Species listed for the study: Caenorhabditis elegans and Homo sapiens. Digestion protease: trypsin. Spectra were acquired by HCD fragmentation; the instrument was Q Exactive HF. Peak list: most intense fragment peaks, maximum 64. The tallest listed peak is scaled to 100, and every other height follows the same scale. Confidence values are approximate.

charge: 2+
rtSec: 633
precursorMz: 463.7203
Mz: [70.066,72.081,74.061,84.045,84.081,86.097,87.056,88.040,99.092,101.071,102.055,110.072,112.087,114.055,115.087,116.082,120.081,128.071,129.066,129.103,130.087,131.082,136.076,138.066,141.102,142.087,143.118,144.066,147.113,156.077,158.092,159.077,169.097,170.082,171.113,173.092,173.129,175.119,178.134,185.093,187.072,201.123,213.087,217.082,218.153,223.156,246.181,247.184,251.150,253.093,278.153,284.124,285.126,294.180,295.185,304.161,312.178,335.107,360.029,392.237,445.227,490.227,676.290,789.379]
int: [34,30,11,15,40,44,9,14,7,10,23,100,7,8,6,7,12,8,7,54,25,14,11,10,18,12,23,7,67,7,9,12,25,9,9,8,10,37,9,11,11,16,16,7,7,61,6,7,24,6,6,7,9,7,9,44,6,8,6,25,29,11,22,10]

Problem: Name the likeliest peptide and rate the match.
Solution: HIADADER
Conf.: 98%

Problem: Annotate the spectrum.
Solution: 84.05 (immonium E-H2O); 86.10 (immonium L/I); 88.04 (immonium D); 102.06 (immonium E); 110.07 (immonium H); 112.09 (immonium R-NH3); 158.09 (y(1)-NH3); 175.12 (y(1)); 223.16 (a(2)); 251.15 (b(2)); 304.16 (y(2)); 490.23 (y(4)); 676.29 (y(6)); 789.38 (y(7))

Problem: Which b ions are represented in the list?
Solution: b2.

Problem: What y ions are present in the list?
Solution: y1, y2, y4, y6 and y7.

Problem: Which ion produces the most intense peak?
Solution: m/z 110.072: immonium H, the immonium ion of histidine.

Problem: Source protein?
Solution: Muscle M-line assembly protein unc-89 (unc-89, O01761, Caenorhabditis elegans), residues 6136 to 6143.